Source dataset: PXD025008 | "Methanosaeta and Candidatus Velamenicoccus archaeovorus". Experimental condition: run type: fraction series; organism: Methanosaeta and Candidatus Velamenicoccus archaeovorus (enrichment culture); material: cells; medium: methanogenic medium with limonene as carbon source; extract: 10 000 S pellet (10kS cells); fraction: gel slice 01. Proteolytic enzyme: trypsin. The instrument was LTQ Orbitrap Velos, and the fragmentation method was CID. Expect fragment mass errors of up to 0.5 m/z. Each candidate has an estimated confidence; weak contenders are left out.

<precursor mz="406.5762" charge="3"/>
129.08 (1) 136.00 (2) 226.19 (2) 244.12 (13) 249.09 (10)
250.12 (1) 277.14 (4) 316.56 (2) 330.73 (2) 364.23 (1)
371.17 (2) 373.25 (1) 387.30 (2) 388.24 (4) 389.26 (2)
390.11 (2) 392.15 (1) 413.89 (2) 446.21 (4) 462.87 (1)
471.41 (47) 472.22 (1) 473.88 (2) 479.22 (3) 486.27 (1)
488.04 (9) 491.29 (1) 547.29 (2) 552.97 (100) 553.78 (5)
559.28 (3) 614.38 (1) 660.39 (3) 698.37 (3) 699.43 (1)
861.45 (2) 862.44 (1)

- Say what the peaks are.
  y2 244.12 | y7^2+ 413.89 | y8^2+ 471.41 | y9^2+ 552.97 | b2 277.14 | b8^2+ 488.04 | a2 249.09

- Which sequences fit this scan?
  IYDVLKIEPK
Confidence: 99%

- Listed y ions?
  y2, y7, y8 and y9.

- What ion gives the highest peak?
  What appears at m/z 552.97 is y9^2+, namely the last 9 residues (YDVLKIEPK), charge 2+.

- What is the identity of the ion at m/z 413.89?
  The annotation at m/z 413.89 is y7^2+, which stands for the last 7 residues (VLKIEPK), charge 2+.